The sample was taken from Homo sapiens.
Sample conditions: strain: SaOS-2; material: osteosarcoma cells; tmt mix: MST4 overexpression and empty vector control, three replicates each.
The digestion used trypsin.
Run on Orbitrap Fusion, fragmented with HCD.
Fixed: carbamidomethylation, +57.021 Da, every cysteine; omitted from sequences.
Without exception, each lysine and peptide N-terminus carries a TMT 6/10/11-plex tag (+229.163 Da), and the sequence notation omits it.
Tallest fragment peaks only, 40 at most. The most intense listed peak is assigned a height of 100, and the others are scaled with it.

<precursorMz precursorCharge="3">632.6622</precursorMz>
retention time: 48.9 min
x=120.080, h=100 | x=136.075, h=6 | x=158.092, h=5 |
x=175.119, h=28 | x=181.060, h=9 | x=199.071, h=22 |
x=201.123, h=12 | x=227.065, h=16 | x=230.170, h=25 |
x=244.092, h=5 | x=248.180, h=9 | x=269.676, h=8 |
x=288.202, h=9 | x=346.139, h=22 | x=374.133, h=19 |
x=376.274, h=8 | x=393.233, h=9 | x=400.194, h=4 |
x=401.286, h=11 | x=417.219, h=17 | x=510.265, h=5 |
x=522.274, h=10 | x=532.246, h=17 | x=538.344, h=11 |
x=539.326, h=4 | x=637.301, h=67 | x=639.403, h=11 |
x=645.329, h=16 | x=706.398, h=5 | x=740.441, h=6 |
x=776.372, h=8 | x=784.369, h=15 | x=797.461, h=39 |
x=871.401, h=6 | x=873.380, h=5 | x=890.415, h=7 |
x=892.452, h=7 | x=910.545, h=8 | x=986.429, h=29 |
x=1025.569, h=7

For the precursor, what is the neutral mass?
1894.965 Da, where the mass equals 3 times (m/z − 1.00728).

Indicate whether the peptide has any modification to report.
Yes, specifically deamidation on N6.

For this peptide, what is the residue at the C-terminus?
It is arginine (R).

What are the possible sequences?
YEDFSN(+0.98)LGTTHLLR, 0.99

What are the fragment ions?
Imm-F: 120.08
Imm-Y: 136.08
y1-NH3: 158.09
y1: 175.12
cleaved tag: 230.17
y4 2+: 269.68
y2: 288.20
b1: 393.23
y3: 401.29
b2: 522.27
y4: 538.34
b3: 637.30
y6: 740.44
b4: 784.37
y7: 797.46
b5: 871.40
y8: 910.55
b6: 986.43
y9: 1025.57

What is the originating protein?
Cytochrome b-c1 complex subunit 2, mitochondrial (UQCRC2, P22695), residues 71 to 84.

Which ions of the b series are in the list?
b1, b2, b3, b4, b5 and b6.